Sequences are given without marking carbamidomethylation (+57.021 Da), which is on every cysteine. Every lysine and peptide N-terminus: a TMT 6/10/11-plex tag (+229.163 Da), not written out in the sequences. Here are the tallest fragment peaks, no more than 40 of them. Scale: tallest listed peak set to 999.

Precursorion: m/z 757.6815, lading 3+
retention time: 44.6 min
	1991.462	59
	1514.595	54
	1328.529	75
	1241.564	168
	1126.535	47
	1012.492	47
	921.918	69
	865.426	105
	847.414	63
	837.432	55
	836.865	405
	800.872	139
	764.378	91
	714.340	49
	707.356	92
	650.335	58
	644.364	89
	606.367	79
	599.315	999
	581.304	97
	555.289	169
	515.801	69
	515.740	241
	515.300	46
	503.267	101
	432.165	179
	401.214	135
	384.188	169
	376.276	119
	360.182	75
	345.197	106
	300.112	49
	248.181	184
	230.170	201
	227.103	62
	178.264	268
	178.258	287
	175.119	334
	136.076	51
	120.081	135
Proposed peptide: N[+0.9840]GTFGGTFNDCRDPTPER [0.99]
Elemental formula: C92[13C]4H144N27[15N]O34S
Precursor error: +0.1 ppm
Intensity explained: 68%
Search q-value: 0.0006
Observed mass: 2270.023 Da
Matched peaks: 599.315 is y5, 836.865 is b13^2+, 175.119 is y1, 515.740 is y8^2+, 230.170 is whole tag, 432.165 is int. DCR, 384.188 is y3-NH3, 1241.564 is b10, 120.081 is F immonium, 401.214 is y3, 345.197 is b1, 865.426 is b7, 503.267 is b3, 581.304 is y5-H2O, 707.356 is b5, 764.378 is b6, 847.414 is b7-H2O, 227.103 is int. PE, 650.335 is b4, 837.432 is a7, 714.340 is y6, 1012.492 is b8, 1126.535 is b9

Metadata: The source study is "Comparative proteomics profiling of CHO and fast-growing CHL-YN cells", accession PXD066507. Material from Cricetulus griseus was analysed. Sample details: tmt channels: CHO-K1-IgG cells, CHL-YN-IgG cells, lung tissue (triplicates); fraction: 23. The enzyme used for digestion was trypsin. Note that the data were acquired on Orbitrap Fusion Lumos with HCD fragmentation.